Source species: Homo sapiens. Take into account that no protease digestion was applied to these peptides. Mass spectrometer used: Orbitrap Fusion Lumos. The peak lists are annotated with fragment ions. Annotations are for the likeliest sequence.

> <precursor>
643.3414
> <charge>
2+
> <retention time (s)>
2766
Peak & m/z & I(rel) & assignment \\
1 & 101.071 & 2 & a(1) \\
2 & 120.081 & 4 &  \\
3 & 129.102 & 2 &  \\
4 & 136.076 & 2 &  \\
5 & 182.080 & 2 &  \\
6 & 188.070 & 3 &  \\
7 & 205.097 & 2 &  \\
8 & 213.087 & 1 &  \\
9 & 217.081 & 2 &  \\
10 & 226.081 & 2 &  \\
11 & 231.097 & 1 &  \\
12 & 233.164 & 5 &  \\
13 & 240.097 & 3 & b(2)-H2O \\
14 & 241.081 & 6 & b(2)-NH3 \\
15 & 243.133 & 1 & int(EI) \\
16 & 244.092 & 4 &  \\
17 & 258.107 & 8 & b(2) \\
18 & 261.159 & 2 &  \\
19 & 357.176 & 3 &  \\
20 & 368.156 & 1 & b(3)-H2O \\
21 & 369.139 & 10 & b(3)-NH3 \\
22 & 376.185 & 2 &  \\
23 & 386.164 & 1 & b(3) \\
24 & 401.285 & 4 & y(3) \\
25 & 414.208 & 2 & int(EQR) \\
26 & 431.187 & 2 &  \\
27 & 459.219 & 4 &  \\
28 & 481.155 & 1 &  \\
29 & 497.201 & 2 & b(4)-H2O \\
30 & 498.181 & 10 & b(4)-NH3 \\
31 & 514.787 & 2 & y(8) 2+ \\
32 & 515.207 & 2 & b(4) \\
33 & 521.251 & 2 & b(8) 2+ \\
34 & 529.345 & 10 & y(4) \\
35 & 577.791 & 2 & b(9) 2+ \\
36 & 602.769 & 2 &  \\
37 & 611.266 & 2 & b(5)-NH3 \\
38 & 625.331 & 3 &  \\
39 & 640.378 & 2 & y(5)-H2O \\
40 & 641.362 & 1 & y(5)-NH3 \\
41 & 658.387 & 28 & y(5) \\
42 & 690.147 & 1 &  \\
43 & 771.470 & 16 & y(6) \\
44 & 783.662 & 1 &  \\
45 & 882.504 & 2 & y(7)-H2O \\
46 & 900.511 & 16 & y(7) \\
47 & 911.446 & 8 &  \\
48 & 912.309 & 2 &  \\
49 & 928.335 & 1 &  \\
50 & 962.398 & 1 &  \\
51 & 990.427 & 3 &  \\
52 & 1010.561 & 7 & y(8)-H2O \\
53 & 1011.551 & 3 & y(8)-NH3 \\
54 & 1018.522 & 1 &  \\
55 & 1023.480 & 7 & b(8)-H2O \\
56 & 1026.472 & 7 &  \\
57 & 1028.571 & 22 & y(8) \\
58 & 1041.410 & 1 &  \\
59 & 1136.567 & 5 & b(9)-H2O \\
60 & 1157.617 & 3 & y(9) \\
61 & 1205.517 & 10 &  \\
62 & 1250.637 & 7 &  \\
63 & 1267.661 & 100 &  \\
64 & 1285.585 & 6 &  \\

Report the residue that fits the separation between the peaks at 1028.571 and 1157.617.
Measured gap 129.046 versus residue mass 129.043: a match to glutamate (E).

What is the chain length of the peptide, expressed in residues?
Number of residues: 10.

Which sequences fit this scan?
QEQEIEQRLL, 0.99